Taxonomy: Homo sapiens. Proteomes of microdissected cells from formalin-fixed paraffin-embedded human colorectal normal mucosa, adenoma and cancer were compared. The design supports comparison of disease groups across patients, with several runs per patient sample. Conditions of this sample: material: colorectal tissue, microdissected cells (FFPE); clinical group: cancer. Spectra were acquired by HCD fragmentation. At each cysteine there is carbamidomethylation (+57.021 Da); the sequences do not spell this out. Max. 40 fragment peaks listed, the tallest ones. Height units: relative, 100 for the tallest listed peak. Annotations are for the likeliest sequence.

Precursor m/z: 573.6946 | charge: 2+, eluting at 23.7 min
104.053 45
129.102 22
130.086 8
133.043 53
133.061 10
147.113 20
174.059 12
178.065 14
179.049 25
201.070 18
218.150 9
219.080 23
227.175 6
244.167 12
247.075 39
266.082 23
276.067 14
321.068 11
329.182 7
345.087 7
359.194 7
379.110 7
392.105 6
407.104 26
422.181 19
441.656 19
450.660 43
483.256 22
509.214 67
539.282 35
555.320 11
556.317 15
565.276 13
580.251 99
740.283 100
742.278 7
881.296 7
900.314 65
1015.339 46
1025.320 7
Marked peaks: 179.05 [y1] | 266.08 [y2] | 422.18 [y3] | 509.21 [y4] | 580.25 [y5] | 740.28 [y6] | 900.31 [y7] | 450.66 [y7(2+)] | 1015.34 [y8] | 247.08 [b2] | 407.10 [b3] | 441.66 [y7-H2O(2+)] | 219.08 [a2] | 379.11 [a3] | 276.07 [internal DC] | 321.07 [internal CC] | 392.11 [internal CCA] | 104.05 [imm(M)] | 133.04 [imm(C(cam))]
Rank 1: MDCCASRSC
Conf.: very high
Modified residues: only the fixed ones
Elemental formula: C39H67N15O17S4
Precursor mass error: +2.1 ppm
Protein match: Keratin-associated protein 3-2 (KRTAP3-2, Q9BYR7)
Measured neutral mass: 1145.375 Da
Order taken from the database: none